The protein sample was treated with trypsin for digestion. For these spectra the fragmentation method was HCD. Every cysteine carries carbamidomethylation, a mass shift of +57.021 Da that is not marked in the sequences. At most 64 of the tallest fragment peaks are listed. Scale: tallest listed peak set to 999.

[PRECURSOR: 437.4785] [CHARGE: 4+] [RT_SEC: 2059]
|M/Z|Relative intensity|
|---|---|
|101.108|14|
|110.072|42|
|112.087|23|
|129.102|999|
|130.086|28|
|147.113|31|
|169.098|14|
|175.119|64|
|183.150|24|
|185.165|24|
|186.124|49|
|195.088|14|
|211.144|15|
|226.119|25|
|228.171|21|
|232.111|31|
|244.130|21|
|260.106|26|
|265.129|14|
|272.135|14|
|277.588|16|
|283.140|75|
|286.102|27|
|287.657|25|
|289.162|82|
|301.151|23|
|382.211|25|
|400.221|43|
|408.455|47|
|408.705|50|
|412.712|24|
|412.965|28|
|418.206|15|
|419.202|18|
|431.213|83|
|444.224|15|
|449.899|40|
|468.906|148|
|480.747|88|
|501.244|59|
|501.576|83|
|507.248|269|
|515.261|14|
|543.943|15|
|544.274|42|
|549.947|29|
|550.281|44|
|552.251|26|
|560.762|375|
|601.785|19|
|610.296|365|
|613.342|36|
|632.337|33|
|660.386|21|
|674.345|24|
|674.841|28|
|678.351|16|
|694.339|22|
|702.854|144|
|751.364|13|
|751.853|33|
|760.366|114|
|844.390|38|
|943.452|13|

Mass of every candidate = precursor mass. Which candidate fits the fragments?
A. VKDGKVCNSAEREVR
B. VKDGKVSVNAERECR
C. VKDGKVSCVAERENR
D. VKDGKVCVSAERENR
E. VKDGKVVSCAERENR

The answer is VKDGKVCVSAERENR, option D. Counting the matched b and y ions gives 14 for A, 12 for B, 15 for C, 17 for D and 15 for E.

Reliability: 0.99
Fragment assignments: imm K = 101.108, imm R-NH3 = 112.087, y1 = 175.119, int. GK = 186.124, b2-NH3 = 211.144, b2 = 228.171, int. VC-CO = 232.111, int. KD = 244.130, int. VC = 260.106, y2-NH3 = 272.135, y4²⁺ = 287.657, y2 = 289.162, int. KDG = 301.151, b4-H2O = 382.211, b4 = 400.221, y14⁴⁺ = 412.712, y14⁴⁺ 13C = 412.965, y3 = 418.206, y7²⁺ = 431.213, int. SAER = 444.224, y11³⁺ = 449.899, y12³⁺ = 468.906, y8²⁺ = 480.747, y13³⁺ = 507.248, y14³⁺ = 549.947, y14³⁺ 13C = 550.281, y9-NH3²⁺ = 552.251, y9²⁺ = 560.762, y10-NH3²⁺ = 601.785, y10²⁺ = 610.296, y11²⁺ = 674.345, y11²⁺ 13C = 674.841, y12-NH3²⁺ = 694.339, y12²⁺ = 702.854, y13-H2O²⁺ = 751.364, y13-NH3²⁺ = 751.853, y13²⁺ = 760.366, y7-NH3 = 844.390, y8-NH3 = 943.452